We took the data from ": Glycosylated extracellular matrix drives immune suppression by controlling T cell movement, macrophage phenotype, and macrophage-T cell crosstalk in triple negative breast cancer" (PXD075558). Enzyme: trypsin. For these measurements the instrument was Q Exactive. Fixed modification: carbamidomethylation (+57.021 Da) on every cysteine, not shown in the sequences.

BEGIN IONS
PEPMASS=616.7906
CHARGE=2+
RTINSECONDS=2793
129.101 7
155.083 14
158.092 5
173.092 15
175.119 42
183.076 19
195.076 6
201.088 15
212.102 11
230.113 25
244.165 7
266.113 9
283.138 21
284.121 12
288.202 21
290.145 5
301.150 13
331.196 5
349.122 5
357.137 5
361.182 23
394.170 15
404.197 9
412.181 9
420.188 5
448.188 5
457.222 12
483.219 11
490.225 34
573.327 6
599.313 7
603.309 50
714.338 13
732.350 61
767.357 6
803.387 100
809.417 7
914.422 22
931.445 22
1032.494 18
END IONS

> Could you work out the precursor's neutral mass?
First m/z − 1.00728, then × 2: 1231.567 Da.

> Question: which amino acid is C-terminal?
R (arginine).

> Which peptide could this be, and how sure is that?
EATQAEIEADR (firm)

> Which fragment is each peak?
803.387 -> y7, 732.350 -> y6, 603.309 -> y5, 175.119 -> y1, 490.225 -> y4, 230.113 -> internal TQ, 361.182 -> y3, 914.422 -> y8-17, 931.445 -> y8, 283.138 -> internal ATQ-18, 183.076 -> b2-18, 1032.494 -> y9, 201.088 -> b2, 173.092 -> a2, 714.338 -> y6-18, 301.150 -> internal ATQ, 284.121 -> b3-18, 457.222 -> y8-18^2, 212.102 -> internal TQ-18, 483.219 -> b5-18, 412.181 -> b4-18, 158.092 -> y1-17, 290.145 -> y2